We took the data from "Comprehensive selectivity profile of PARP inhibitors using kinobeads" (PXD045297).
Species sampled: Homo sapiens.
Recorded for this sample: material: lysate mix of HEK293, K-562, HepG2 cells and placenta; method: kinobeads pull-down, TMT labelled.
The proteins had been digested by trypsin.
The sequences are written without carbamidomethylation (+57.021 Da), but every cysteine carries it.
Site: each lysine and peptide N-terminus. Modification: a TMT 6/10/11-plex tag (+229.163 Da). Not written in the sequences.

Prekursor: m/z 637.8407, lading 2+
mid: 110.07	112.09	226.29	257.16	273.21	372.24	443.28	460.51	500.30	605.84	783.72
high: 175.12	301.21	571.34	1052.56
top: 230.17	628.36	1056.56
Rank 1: AAAGAGPEM[+15.9949]VR
How sure: 0.90
Next best: AAAGAGP[+15.9949]EMVR (0.05)
Mods: oxidation on M9 | Chemical formula: C50[13C]4H92N15[15N]O17S | Explained intensity: 70% | Bonds covered: 7 of 10 | Species: Homo sapiens | Precursor neutral mass: 1273.667 Da | Termini: one end was not made by the enzyme | Stretches of unproven order: P7-V10
Annotation (best match): {"112.09": "Imm-R-NH3", "175.12": "y(1)", "230.17": "cleaved tag", "257.16": "y(2)-NH3", "273.21": "a(1)", "301.21": "b(1)", "372.24": "b(2)", "443.28": "b(3)", "500.30": "b(4)", "571.34": "b(5)", "605.84": "precursor-CH4SO(2+)", "628.36": "b(6)"}